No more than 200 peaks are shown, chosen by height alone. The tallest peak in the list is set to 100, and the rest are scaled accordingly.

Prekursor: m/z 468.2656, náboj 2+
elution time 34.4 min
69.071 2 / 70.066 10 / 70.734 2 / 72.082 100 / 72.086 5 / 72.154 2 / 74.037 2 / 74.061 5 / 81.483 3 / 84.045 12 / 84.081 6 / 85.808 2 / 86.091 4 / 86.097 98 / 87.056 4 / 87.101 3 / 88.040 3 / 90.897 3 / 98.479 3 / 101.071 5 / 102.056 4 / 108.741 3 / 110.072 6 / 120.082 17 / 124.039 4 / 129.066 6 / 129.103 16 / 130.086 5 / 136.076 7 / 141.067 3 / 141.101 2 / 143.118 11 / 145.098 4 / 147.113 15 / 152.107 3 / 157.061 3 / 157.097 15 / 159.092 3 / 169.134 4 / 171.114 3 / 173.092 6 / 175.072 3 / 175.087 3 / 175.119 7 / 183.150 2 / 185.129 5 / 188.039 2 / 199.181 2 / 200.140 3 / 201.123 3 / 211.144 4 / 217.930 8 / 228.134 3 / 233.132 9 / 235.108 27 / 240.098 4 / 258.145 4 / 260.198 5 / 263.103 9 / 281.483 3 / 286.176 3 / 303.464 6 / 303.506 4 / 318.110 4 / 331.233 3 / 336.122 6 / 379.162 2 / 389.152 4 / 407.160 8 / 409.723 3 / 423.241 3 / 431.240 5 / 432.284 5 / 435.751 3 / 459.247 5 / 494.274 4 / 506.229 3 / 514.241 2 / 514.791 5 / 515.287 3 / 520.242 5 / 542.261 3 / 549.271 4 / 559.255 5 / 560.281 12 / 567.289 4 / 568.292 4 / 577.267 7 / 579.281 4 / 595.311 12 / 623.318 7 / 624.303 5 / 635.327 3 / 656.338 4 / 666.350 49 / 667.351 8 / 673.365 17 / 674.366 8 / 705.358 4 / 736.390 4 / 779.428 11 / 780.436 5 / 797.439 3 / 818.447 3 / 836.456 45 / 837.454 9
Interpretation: VGIAM(+31.99)TAIK (90%)
Chemical formula: C40H74N10O13S
Calculated mass: 934.5158 Da
Mass error: +1.0 ppm
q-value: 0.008
Neutral mass: 934.517 Da
Residues whose order the peaks leave open: none
Fragment matches:
  72.082 imm(V)
  74.061 imm(T)
  84.081 imm(K-NH3)
  86.097 imm(L/I)
  87.101 imm(L/I) isotope
  129.103 a2
  130.086 y1-NH3
  143.118 internal-GI-CO
  145.098 internal-TA-CO
  147.113 y1
  157.097 b2
  171.114 internal-GI
  173.092 internal-TA
  185.129 internal-IA
  260.198 y2
  286.176 internal-TAI
  318.110 internal-AM(+31.99)T-H2O
  331.233 y3
  336.122 internal-AM(+31.99)T
  407.160 internal-AM(+31.99)TA
  409.723 y8-H2O^2
  432.284 y4
  595.311 y5
  666.350 y6
  667.351 y6 isotope
  779.428 y7
  780.436 y7 isotope
  818.447 y8-H2O
  836.456 y8
  837.454 y8 isotope

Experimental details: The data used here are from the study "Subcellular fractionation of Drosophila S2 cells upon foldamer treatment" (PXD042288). The specimen is from Drosophila melanogaster. Digestion of the proteins employed trypsin. The measurements used Q Exactive HF as the mass spectrometer and HCD for fragmentation.